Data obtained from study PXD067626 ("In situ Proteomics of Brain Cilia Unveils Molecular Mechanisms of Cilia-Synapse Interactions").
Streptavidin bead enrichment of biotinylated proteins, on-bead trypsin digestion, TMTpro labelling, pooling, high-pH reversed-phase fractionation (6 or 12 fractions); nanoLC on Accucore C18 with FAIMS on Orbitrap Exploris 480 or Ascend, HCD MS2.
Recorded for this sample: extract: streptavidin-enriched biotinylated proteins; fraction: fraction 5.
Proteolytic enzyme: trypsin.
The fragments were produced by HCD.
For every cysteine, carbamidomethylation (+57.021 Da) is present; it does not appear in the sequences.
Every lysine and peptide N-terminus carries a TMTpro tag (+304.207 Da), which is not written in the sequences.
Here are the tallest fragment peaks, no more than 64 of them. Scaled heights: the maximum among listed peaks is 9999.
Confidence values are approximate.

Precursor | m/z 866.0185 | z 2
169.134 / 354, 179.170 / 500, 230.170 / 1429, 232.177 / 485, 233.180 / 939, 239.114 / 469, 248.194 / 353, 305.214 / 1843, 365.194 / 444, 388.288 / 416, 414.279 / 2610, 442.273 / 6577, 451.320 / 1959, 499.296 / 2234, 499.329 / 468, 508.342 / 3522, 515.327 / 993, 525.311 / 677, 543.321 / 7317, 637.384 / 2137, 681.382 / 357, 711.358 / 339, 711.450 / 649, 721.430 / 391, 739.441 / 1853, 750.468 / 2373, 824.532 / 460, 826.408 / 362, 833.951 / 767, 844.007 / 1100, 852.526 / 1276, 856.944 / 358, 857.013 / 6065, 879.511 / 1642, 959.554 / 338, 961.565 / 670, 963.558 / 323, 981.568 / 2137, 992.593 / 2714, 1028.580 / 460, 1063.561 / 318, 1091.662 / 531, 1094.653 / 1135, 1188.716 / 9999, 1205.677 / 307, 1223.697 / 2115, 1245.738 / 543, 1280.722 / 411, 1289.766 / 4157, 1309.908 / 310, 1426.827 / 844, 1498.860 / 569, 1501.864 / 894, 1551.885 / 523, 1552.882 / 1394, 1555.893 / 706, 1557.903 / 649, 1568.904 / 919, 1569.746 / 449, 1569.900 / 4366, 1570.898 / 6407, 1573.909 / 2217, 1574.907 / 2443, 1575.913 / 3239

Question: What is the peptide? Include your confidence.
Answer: HTPVLELEGK
Estimated probability: 0.99

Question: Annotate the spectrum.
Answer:
451.320,y1
508.342,y2
637.384,y3
750.468,y4
879.511,y5
992.593,y6
1091.662,y7
1188.716,y8
1289.766,y9
442.273,b1
543.321,b2
739.441,b4
852.526,b5
981.568,b6
1094.653,b7
1223.697,b8
1280.722,b9
525.311,b2-H2O
721.430,b4-H2O
963.558,b6-H2O
1205.677,b8-H2O
414.279,a1
515.327,a2
711.450,a4
824.532,a5
857.013,parent-H2O++
681.382,int(PVLELE)
305.214,cleaved tag

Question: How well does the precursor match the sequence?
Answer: We calculate m/z 866.0185, so the error is 0.0 ppm.

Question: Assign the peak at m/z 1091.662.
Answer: It is y7 at m/z 1091.662: the last 7 residues (VLELEGK), charge 1+.

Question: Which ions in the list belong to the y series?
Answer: y1, y2, y3, y4, y5, y6, y7, y8 and y9.

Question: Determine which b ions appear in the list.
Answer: b1, b2, b4, b5, b6, b7, b8 and b9.